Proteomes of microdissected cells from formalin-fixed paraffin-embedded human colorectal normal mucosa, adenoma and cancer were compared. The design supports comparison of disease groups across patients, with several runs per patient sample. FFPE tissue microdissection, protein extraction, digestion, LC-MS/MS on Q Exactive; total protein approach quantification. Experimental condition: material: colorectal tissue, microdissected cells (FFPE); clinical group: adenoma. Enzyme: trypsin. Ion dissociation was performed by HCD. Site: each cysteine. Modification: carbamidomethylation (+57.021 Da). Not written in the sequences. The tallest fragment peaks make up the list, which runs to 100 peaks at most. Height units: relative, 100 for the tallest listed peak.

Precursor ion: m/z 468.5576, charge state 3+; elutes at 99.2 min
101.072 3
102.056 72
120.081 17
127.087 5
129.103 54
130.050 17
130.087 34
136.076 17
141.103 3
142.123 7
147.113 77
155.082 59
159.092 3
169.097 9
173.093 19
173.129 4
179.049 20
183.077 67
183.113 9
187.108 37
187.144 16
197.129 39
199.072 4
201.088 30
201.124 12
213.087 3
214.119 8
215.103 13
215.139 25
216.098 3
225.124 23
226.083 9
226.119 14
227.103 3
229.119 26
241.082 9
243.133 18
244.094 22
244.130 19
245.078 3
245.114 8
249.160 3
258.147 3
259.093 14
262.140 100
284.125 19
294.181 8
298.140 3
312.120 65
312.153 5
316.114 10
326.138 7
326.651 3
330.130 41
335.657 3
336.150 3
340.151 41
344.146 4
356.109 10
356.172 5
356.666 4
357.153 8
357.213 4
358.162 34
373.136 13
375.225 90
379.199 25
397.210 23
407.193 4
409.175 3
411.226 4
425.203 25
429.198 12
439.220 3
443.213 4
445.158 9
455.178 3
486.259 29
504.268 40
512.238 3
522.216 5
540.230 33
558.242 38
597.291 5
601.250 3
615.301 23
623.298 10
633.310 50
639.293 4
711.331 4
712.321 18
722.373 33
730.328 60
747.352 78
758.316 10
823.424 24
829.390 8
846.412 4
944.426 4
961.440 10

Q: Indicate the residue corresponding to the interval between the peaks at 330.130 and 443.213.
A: Measured gap 113.083 versus residue mass 113.084: a match to leucine or isoleucine (L/I).

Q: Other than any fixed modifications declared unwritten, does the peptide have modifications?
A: No, none.

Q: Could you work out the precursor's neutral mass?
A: The m/z less the proton mass (1.00728), all multiplied by 3, is 1402.651 Da.

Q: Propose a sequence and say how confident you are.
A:
1. EAELDVNEELDK [99%]

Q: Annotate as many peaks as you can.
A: 147.11 -> y_1 | 262.14 -> y_2 | 375.23 -> y_3 | 504.27 -> y_4 | 633.31 -> y_5 | 747.35 -> y_6 | 961.44 -> y_8 | 201.09 -> b_2 | 330.13 -> b_3 | 443.21 -> b_4 | 558.24 -> b_5 | 129.10 -> y_1-18 | 130.09 -> y_1-17 | 244.13 -> y_2-18 | 245.11 -> y_2-17 | 357.21 -> y_3-18 | 486.26 -> y_4-18 | 615.30 -> y_5-18 | 730.33 -> y_6-17 | 829.39 -> y_7-17 | 944.43 -> y_8-17 | 183.08 -> b_2-18 | 312.12 -> b_3-18 | 425.20 -> b_4-18 | 540.23 -> b_5-18 | 639.29 -> b_6-18 | 102.06 -> a_1 | 173.09 -> a_2 | 187.11 -> int. DV-28 | 201.12 -> int. LD-28 | 214.12 -> int. VN | 215.10 -> int. DV | 215.14 -> int. EL-28 | 216.10 -> int. NE-28 | 225.12 -> int. EL-18 | 226.08 -> int. NE-18 | 229.12 -> int. LD | 241.08 -> int. EE-18 | 243.13 -> int. EL | 244.09 -> int. NE | 259.09 -> int. EE | 340.15 -> int. ELD-18 | 358.16 -> int. ELD | 373.14 -> int. NEE | 429.20 -> int. AELD

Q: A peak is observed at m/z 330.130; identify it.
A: m/z 330.130 corresponds to b_3, i.e. the first 3 residues (EAE), charge 1+.